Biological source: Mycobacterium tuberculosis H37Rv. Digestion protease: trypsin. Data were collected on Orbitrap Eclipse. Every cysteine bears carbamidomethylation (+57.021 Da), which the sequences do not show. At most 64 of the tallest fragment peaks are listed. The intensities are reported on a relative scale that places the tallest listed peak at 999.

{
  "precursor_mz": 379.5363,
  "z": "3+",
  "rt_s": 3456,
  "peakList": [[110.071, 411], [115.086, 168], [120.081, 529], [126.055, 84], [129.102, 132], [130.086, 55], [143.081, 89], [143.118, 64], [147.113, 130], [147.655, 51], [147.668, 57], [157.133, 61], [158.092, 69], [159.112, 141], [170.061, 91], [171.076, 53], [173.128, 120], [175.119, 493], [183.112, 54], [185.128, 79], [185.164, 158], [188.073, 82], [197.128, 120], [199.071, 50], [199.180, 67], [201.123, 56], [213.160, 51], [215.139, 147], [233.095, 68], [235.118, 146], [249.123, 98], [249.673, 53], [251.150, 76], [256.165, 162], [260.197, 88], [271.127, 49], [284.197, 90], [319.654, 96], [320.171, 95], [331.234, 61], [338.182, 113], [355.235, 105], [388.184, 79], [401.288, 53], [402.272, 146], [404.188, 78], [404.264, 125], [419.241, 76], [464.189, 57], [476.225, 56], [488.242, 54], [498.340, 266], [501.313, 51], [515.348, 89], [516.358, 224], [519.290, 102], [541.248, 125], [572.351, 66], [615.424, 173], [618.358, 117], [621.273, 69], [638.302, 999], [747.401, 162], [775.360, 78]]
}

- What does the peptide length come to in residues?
  9 amino acid residues.

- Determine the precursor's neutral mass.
  1135.587 Da, obtained as 3 × (m/z − 1.00728).

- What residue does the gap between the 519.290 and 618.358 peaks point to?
  The two peaks differ by 99.068; this matches valine (V), residue mass 99.068.

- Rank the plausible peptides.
  #1 FEIEVDTKR	99%

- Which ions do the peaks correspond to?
  175.119 -> y1, 404.264 -> y3, 519.290 -> y4, 618.358 -> y5, 747.401 -> y6, 158.092 -> y1-NH3, 249.123 -> a2, 120.081 -> immonium F
Probable second peptide in the scan: ESVILSLHPHNDR/4 at m/z 379.95, with 404.188 -> y3, 541.248 -> y4, 638.302 -> y5, 775.360 -> y6